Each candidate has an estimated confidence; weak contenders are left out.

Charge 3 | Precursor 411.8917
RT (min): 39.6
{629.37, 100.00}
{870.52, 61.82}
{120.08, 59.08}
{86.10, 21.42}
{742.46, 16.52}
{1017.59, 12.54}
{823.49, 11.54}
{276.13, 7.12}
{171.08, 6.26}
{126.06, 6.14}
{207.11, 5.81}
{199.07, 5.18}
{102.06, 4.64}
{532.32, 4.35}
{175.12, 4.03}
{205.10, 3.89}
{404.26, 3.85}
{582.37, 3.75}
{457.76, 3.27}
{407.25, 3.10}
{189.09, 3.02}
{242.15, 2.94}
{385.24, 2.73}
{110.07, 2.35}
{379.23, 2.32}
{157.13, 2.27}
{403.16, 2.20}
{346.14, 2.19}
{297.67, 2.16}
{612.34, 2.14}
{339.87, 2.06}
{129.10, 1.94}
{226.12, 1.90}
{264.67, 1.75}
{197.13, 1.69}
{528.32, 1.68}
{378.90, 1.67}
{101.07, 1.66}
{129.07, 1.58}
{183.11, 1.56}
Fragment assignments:
mz,ion
86.10,immonium L/I
101.07,immonium Q
102.06,a1
120.08,immonium F
129.07,GA internal
189.09,a2
199.07,b2-18
205.10,FG internal
226.12,PQ internal
242.15,GAL internal
276.13,FGA internal
339.87,y9^3+
346.14,b3-18
403.16,b4-18
404.26,y3
407.25,y7^2+
532.32,y4
612.34,y5-17
629.37,y5
742.46,y6
870.52,y8
1017.59,y9
Matches:
  ESFGALPQKRT, 99%
Mods: none | Precursor error: +1.6 ppm | Source protein: Formin-1 (FMN1, Q68DA7) | Protein positions: 167-177 | Organism: Homo sapiens | Observed mass: 1232.653 Da

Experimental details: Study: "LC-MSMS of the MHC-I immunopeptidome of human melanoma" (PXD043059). The sample under study is from Homo sapiens. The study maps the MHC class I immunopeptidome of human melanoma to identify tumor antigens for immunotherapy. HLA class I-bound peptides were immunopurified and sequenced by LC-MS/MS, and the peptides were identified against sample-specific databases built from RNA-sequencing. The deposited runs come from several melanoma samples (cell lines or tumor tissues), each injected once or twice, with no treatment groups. The sample: extract: MHC class I immunoprecipitated peptides. Digestion protocol: none (no protease). The mass spectrometer used for acquisition was orbitrap.